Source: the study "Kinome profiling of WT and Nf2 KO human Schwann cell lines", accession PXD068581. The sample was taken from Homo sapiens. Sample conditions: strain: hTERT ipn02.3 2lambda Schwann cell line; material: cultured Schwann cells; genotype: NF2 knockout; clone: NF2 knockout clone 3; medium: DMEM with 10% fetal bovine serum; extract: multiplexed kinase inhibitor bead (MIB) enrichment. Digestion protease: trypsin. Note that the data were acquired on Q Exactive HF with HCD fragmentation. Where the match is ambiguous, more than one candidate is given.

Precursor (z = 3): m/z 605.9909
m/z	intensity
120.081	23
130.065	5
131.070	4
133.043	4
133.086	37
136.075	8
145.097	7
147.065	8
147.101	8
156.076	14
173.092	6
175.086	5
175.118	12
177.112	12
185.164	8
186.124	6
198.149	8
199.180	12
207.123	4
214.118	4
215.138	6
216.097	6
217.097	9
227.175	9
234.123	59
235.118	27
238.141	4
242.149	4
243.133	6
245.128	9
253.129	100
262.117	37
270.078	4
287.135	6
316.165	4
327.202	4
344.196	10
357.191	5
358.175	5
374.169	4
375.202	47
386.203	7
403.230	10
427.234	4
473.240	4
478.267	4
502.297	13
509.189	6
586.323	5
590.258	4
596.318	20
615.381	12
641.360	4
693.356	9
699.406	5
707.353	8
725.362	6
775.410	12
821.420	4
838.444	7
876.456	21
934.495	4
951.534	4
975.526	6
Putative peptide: TANVIAAEAVTC(+57.02)LVIDR
Est. probability: 99%
Molecular formula: C77H134N22O26S
Monoisotopic mass: 1814.9560 Da
Matched intensity: 16%
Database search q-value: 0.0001
Neutral mass: 1814.951 Da
Matched peaks: imm(C(cam)) at 133.043 | a2 at 145.097 | b2 at 173.092 | y1 at 175.118 | b3 at 287.135 | b4 at 386.203 | y3 at 403.230 | y4 at 502.297 | y5 at 615.381 | b7 at 641.360 | y6 at 775.410 | y7 at 876.456 | y8 at 975.526